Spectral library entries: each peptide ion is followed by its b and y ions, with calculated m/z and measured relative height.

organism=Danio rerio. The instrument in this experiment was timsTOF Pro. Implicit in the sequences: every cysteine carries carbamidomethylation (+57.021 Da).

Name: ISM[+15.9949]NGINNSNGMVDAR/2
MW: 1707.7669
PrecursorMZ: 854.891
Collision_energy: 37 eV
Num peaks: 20
246.16 81 y2
348.16 39 b3
361.18 82 y3
460.25 92 y4
462.20 15 b4
519.22 61 b5
591.29 15 y5
632.31 77 b6
648.31 19 y6
746.35 40 b7
762.36 37 y7
849.39 39 y8
860.39 19 b8
963.43 84 y9
1061.47 16 b10
1077.47 16 y10
1118.49 37 b11
1247.58 16 y12
1348.60 100 b13
1361.62 39 y13

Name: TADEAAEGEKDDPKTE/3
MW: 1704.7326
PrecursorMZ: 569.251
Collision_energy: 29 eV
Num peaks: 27
249.11 88 y2
288.12 55 b3
377.20 13 y3
417.16 57 b4
474.26 60 y4
488.20 55 b5
509.74 55 y9++
559.24 24 b6
574.26 60 y10++
589.28 40 y5
609.78 72 y11++
616.75 52 b12++
645.30 62 y12++
688.28 38 b7
704.31 26 y6
709.82 62 y13++
729.32 100 b14++
745.30 95 b8
767.33 71 y14++
802.85 48 y15++
832.40 51 y7
874.34 17 b9
961.45 15 y8
1018.47 32 y9
1147.51 93 y10
1218.55 65 y11
1232.49 12 b12

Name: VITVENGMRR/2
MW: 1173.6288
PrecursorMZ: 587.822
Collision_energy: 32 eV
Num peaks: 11
213.16 21 b2
314.21 100 b3
462.26 82 y3
519.28 97 y4
542.32 55 b5
633.32 55 y5
762.37 98 y6
844.42 50 b8
861.44 14 y7
962.48 47 y8
1000.52 65 b9

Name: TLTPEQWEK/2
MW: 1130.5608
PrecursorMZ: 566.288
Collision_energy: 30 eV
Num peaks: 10
215.14 12 b2
276.16 32 y2
316.19 10 b3
462.23 15 y3
590.29 22 y4
719.34 21 y5
816.39 100 y6
856.42 2 b7
917.44 29 y7
985.46 6 b8

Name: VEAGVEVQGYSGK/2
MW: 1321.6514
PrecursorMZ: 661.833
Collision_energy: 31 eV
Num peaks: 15
229.12 59 b2
291.17 93 y3
300.16 56 b3
357.18 95 b4
454.23 29 y4
456.25 51 b5
511.25 100 y5
585.29 61 b6
639.31 56 y6
738.38 27 y7
812.41 56 b8
867.42 34 y8
869.44 71 b9
1023.51 88 y10
1094.55 100 y11

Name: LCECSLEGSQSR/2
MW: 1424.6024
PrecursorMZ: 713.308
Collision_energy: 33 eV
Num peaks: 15
262.15 27 y2
274.12 39 b2
390.21 37 y3
403.16 25 b3
477.24 25 y4
534.26 100 y5
563.20 27 b4
650.23 4 b5
663.31 40 y6
763.31 5 b6
776.39 19 y7
863.42 36 y8
892.35 15 b7
1023.45 24 y9
1152.49 20 y10

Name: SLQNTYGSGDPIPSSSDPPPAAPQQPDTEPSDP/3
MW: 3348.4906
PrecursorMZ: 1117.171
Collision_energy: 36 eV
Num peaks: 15
231.10 46 y2
329.18 34 b3
415.18 100 y4
443.22 73 b4
544.22 55 y5
544.27 10 b5
707.34 56 b6
851.39 40 b8
857.35 43 y8
908.41 83 b9
985.41 10 y9
1023.44 60 b10
1210.52 24 y11
1233.57 22 b12
1281.56 42 y12

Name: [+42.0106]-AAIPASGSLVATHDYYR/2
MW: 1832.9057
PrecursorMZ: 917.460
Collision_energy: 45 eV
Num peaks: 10
298.18 17 b3
338.18 57 y2
395.23 78 b4
501.25 100 y3
553.30 61 b6
753.33 57 y5
854.38 35 y6
925.42 20 y7
1024.48 52 y8
1281.62 17 y11

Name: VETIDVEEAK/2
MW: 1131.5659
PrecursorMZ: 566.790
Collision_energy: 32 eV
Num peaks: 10
229.12 71 b2
330.17 68 b3
347.19 100 y3
476.24 59 y4
558.28 16 b5
575.30 95 y5
690.33 36 y6
803.41 86 y7
904.46 45 y8
1033.50 16 y9